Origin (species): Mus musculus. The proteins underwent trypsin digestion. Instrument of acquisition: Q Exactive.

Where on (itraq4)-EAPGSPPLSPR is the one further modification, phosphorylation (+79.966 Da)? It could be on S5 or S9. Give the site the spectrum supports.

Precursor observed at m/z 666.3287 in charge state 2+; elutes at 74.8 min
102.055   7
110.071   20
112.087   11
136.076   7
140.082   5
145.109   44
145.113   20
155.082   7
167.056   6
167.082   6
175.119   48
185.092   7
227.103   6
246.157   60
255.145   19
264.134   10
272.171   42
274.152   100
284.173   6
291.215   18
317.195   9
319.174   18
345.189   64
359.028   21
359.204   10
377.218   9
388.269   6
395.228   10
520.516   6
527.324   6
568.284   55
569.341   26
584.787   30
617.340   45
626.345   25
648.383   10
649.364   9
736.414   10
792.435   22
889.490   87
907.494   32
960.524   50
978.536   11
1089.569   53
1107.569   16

The assignment to S5 agrees with y(3) at 359.204 and y(5) at 569.341, while the assignment to S9 does not. Answer: S5 ((itraq4)-EAPGS(ph)PPLSPR).

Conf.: almost certain
Annotated peaks:
y(1) 175.119
y(2) 272.171
y(3) 359.204
y(5) 569.341
b(1) 274.152
b(2) 345.189
y(2)-NH3 255.145
y(6)-H2O 648.383
y(6)-NH3 649.364
y(8)-H3PO4 792.435
y(9)-H3PO4 889.490
y(10)-H3PO4 960.524
b(5)-H3PO4 568.284
a(1) 246.157
a(2) 317.195
precursor-H3PO4^2 617.340
internal PG 155.082
internal SP-H2O 167.082
internal SP 185.092
internal PPLS 395.228
immonium E 102.055
immonium R-NH3 112.087
whole tag 145.109